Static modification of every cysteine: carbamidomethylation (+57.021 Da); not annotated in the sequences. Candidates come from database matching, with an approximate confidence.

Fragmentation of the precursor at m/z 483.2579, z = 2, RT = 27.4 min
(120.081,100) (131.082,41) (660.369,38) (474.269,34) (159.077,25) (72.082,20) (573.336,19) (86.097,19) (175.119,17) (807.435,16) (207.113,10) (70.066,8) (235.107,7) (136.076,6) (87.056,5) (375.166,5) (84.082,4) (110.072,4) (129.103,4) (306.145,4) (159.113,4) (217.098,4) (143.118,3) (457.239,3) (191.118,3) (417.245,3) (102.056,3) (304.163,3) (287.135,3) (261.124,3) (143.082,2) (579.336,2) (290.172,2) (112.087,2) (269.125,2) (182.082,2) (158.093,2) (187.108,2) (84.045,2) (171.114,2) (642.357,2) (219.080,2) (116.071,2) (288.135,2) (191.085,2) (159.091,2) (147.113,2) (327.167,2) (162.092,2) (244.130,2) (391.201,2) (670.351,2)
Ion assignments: 175.119 -> y1 +R, 573.336 -> y5, 660.369 -> y6 +S, 235.107 -> b2 +SF, 306.145 -> b3 +A, 158.093 -> y1-NH3, 642.357 -> y6-H2O, 217.098 -> b2-H2O, 288.135 -> b3-H2O, 375.166 -> b4-H2O, 207.113 -> a2, 131.082 -> AS-CO internal, 143.118 -> LG-CO internal, 159.077 -> AS internal, 171.114 -> LG internal, 86.097 -> immonium L/I, 112.087 -> immonium R-NH3, 120.081 -> immonium F
Call: SFASLGDLR
Estimated probability: 98%
Other possibilities: none
Mods: none; Calculated mass: 964.4978 Da; Backbone bonds with an ion: 4 of 8; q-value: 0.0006; Source protein: Non-receptor tyrosine-protein kinase TYK2 (Tyk2, Q9R117); Protein's organism: Mus musculus; Observed mass: 964.501 Da

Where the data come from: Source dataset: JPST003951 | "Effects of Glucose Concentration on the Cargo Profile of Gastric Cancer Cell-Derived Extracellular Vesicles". This sample is of Mus musculus origin. Digest: trypsin. MS instrument: Q Exactive.